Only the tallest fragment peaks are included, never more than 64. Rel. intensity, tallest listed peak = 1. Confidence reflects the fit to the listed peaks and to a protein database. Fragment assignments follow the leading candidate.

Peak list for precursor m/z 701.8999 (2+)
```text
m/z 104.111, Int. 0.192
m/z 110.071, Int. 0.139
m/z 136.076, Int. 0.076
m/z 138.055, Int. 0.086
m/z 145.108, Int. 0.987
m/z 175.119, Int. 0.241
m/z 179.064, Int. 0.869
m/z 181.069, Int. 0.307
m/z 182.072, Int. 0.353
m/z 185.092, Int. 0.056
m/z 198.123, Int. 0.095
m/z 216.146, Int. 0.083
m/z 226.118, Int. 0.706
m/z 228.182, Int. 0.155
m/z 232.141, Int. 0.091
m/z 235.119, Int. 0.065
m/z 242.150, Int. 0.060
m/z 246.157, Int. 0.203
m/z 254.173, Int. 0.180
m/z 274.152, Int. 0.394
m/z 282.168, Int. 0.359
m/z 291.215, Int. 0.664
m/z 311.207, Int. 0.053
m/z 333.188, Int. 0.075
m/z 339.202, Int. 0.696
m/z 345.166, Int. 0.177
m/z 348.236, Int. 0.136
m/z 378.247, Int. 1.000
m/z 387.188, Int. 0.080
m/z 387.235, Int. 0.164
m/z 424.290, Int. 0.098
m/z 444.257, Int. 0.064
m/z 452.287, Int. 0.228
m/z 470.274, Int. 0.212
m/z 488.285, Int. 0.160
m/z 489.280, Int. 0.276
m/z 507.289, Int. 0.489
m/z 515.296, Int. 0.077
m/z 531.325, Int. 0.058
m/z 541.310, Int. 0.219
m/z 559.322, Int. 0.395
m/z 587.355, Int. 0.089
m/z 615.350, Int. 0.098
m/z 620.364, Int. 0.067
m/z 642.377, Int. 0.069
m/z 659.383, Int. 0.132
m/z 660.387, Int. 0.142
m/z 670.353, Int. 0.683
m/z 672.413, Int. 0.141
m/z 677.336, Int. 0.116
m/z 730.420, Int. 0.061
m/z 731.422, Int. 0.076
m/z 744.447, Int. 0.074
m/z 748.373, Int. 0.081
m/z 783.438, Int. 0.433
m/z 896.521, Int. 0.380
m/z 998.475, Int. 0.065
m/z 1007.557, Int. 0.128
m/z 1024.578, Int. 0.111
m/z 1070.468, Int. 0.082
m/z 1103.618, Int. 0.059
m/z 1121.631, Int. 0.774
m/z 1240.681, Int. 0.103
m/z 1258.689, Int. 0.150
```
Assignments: 110.071: H immonium, 136.076: Y immonium, 145.108: intact tag, 254.173: a1, 282.168: b1, 291.215: y1, 339.202: internal PQL, 378.247: y2, 452.287: internal PQLL, 489.280: y3-H2O, 615.350: internal PQLLY, 620.364: b4, 670.353: y4, 783.438: y5, 1024.578: y7, 1103.618: y8-H2O, 1121.631: y8
Interpretation: [+144.1021]-HPQLLYESK[+144.1021] - high
Elemental formula: C59[13C]6H103N15[15N]2O17
Matched intensity: 45%
Backbone bonds with an ion: 6 of 8
Source protein: Casein kinase I isoform alpha (Csnk1a1, Q8BK63)
Precursor neutral mass: 1401.785 Da
Residues the ladder does not order: Q3-L4, Y6-E7

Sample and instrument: The sample was prepared from Mus musculus. Experimental condition: material: sperm; itraq mix: Cmtm4 knockout and wild type. Proteins were proteolysed with trypsin. The peptides were measured on Q Exactive.